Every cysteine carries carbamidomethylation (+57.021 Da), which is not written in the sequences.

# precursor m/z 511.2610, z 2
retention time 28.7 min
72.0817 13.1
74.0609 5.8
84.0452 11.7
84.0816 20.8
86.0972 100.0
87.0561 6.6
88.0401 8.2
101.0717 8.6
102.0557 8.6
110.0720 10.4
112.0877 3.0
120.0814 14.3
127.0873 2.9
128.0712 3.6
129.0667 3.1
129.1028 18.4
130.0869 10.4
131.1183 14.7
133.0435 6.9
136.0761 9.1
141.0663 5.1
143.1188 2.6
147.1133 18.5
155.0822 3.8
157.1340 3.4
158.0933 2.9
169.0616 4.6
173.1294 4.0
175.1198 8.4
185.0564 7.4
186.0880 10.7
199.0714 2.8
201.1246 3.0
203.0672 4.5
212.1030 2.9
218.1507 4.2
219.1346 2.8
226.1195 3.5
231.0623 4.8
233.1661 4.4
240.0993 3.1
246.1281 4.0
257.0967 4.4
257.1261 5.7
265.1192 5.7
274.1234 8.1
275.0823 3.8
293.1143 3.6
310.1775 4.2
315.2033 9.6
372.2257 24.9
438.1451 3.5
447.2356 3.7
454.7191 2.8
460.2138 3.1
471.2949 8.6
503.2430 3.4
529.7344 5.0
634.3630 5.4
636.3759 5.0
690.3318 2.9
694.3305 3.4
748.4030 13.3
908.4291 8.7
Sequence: ICNYVGPAK [0.99]
Modifications: only the fixed ones
Explained intensity: 59%
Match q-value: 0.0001
Fragment annotation:
86.0972: imm(L/I)
372.2257: y4
84.0816: imm(K-17)
147.1133: y1
129.1028: y1-18
748.4030: y7
72.0817: imm(V)
130.0869: y1-17
315.2033: y3
136.0761: imm(Y)
908.4291: y8
471.2949: y5
274.1234: b2
133.0435: imm(C(cam))
87.0561: imm(N)
634.3630: y6
218.1507: y2
246.1281: a2
155.0822: GP internal
275.0823: CN internal
226.1195: GPA internal
438.1451: CNY internal
201.1246: y2-17
127.0873: GP-28 internal
454.7191: y8^2+

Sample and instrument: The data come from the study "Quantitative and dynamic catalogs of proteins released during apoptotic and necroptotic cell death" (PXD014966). The sample was sourced from Homo sapiens. Sample conditions: time: 7 h; method: label-free. Cleaved with trypsin. The technique used to fragment the peptides was HCD.